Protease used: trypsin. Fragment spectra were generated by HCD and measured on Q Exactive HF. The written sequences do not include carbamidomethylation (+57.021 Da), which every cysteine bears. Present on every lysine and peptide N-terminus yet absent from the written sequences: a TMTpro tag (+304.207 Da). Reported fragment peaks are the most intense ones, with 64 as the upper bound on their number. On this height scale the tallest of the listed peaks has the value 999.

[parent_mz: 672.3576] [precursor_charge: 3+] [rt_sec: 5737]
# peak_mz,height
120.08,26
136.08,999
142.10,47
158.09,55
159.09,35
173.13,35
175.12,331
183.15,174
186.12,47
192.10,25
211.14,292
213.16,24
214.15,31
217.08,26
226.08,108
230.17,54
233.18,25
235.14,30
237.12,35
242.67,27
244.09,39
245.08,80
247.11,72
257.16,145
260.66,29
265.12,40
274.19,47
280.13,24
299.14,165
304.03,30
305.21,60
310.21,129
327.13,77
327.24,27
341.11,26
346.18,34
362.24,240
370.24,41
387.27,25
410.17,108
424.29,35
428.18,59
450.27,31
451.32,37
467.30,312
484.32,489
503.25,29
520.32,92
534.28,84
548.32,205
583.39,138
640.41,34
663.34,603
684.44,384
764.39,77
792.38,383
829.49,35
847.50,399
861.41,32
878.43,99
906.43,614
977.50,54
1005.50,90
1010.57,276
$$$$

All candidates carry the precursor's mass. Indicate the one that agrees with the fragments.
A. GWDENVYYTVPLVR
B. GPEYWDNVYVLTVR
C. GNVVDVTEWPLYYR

The answer is A.

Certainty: 99%
Peak labels:
| m/z | ion |
|---|---|
| 175.12 | y1 |
| 274.19 | y2 |
| 387.27 | y3 |
| 484.32 | y4 |
| 242.67 | y4++ |
| 583.39 | y5 |
| 684.44 | y6 |
| 847.50 | y7 |
| 1010.57 | y8 |
| 362.24 | b1 |
| 548.32 | b2 |
| 663.34 | b3 |
| 792.38 | b4 |
| 906.43 | b5 |
| 1005.50 | b6 |
| 158.09 | y1-NH3 |
| 257.16 | y2-NH3 |
| 370.24 | y3-NH3 |
| 467.30 | y4-NH3 |
| 829.49 | y7-H2O |
| 520.32 | a2 |
| 764.39 | a4 |
| 878.43 | a5 |
| 977.50 | a6 |
| 183.15 | internal-PL-CO |
| 211.14 | internal-PL |
| 213.16 | internal-LV |
| 217.08 | internal-DE-CO |
| 226.08 | internal-EN-H2O |
| 237.12 | internal-YT-CO |
| 244.09 | internal-EN |
| 245.08 | internal-DE |
| 247.11 | internal-YT-H2O |
| 265.12 | internal-YT |
| 299.14 | internal-YY-CO |
| 310.21 | internal-VPL |
| 327.13 | internal-YY |
| 410.17 | internal-YYT-H2O |
| 428.18 | internal-YYT |
| 136.08 | immonium Y |
| 159.09 | immonium W |
| 305.21 | intact tag |